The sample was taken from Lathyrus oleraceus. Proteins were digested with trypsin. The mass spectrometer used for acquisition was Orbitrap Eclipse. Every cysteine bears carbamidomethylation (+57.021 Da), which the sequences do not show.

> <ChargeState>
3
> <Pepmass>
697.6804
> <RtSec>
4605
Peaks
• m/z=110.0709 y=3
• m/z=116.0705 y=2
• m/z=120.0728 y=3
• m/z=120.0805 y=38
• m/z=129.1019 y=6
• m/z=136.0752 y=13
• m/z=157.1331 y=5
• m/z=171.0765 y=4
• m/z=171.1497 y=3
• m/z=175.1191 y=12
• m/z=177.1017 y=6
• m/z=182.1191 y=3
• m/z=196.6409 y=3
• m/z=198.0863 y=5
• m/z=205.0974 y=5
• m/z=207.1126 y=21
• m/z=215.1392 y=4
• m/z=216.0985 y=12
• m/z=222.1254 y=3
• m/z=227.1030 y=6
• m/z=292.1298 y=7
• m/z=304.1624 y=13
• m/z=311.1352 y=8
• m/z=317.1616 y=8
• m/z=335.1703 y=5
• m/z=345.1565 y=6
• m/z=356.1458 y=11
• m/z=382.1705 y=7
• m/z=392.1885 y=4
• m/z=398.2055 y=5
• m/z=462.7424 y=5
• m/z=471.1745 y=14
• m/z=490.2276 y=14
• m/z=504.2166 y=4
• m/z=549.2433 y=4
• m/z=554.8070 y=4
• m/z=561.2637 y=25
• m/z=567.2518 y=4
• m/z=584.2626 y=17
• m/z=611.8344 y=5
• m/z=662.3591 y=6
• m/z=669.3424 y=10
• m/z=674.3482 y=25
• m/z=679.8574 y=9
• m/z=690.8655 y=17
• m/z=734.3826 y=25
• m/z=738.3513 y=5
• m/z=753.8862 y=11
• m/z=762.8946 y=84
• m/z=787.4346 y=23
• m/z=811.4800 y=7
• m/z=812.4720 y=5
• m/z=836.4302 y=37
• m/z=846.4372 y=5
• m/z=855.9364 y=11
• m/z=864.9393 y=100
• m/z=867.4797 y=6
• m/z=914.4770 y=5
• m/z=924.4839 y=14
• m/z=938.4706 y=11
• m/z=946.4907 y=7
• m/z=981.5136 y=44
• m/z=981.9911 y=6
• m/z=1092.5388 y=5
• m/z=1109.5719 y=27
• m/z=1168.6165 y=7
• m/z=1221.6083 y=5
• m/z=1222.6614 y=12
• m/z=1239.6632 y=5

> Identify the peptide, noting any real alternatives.
  GASFGFGSGTLQGHLLAGEER 99%

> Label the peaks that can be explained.
immonium H = 110.0709, immonium F = 120.0805, y1 = 175.1191, internal-FG-CO = 177.1017, b3-H2O = 198.0863, internal-FG = 205.0974, internal-TL = 215.1392, b3 = 216.0985, internal-SFG = 292.1298, y2 = 304.1624, b4-H2O = 345.1565, y4 = 490.2276, b6-H2O = 549.2433, y5 = 561.2637, b6 = 567.2518, y11++ = 611.8344, y12++ = 662.3591, y6 = 674.3482, y13++ = 690.8655, y14++ = 734.3826, y15-H2O++ = 753.8862, y15++ = 762.8946, y7 = 787.4346, y16++ = 836.4302, y17-H2O++ = 855.9364, y17++ = 864.9393, y8 = 924.4839, y18++ = 938.4706, y9 = 981.5136, y19++ = 981.9911, y10-NH3 = 1092.5388, y10 = 1109.5719, y11 = 1222.6614

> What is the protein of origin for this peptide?
DUF1990 domain-containing protein (KIW84_043125, A0A9D5AU14, Pisum sativum), residues 130 to 150; number of other genes with the same peptide: 1.

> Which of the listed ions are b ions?
b3 and b6.

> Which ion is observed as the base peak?
Assignment for m/z 864.9393: y17++, i.e. the last 17 residues (GFGSGTLQGHLLAGEER), charge 2+.